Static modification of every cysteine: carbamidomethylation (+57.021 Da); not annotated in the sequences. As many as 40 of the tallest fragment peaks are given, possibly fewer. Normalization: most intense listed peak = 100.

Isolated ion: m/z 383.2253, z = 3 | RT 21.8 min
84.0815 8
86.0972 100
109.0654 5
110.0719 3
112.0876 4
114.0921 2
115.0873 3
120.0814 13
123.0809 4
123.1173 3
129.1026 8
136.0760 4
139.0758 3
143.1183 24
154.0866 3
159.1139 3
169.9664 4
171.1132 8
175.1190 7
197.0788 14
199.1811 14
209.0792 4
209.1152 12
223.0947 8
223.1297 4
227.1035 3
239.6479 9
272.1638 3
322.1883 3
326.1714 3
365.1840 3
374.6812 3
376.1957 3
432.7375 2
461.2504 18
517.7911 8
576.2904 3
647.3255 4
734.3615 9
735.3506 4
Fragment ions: 175.1190 (y1), 322.1883 (y2), 239.6479 (y3++), 376.1957 (y6++), 432.7375 (y7++), 461.2504 (y8++), 517.7911 (y9++), 576.2904 (y4-NH3), 647.3255 (y5-NH3), 734.3615 (y6-NH3), 199.1811 (a2), 143.1183 (LG-CO internal), 171.1132 (LG internal), 86.0972 (L/I immonium), 112.0876 (R-NH3 immonium), 120.0814 (F immonium)
Peptide call: ILGLSADRFR
Estimated confidence: 99%
Theoretical neutral mass: 1146.6509 Da | Explained intensity: 67% | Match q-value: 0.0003 | Observed mass: 1146.654 Da

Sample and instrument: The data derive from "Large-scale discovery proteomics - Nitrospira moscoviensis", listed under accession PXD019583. The sample comes from Nitrospira moscoviensis. Conditions of this sample: strain: M-1; genome: NZ_CP011801.1; material: cells; medium: NOB mineral salts medium with nitrite; setting: membrane bioreactor, steady state; extract: membrane protein fraction (DDM solubilised). Enzyme: trypsin. Instrument = Q Exactive.